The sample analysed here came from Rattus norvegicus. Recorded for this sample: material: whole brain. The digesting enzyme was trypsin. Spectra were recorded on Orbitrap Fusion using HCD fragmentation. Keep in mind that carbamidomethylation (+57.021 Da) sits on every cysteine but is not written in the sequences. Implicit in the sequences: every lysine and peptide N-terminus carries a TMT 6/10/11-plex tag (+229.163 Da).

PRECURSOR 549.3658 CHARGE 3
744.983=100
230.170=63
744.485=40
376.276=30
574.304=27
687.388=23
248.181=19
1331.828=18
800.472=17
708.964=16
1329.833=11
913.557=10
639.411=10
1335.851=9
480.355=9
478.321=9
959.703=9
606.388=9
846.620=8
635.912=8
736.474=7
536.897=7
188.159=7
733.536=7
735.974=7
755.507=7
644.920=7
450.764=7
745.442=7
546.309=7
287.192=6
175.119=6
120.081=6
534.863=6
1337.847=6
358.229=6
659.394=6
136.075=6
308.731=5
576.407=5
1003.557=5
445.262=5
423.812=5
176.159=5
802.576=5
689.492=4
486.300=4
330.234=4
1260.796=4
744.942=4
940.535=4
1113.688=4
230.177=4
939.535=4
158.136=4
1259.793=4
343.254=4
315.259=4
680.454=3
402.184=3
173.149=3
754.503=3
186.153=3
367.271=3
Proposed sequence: GASEILLKK
Chance of being right: 50%
Close rivals: GASEIILKK (prob. 50%)
Leucine and isoleucine cannot be told apart here.
Ion assignments (best match): cleaved tag (230.170) | b1 (287.192) | a2 (330.234) | b2 (358.229) | y2²⁺ (367.271) | y1 (376.276) | y3²⁺ (423.812) | b3 (445.262) | y4²⁺ (480.355) | y5²⁺ (536.897) | a4 (546.309) | b4 (574.304) | b8²⁺ (635.912) | a5 (659.394) | y8²⁺ (680.454) | b5 (687.388) | y2 (733.536) | b6 (800.472) | y3 (846.620) | b7 (913.557) | y4 (959.703)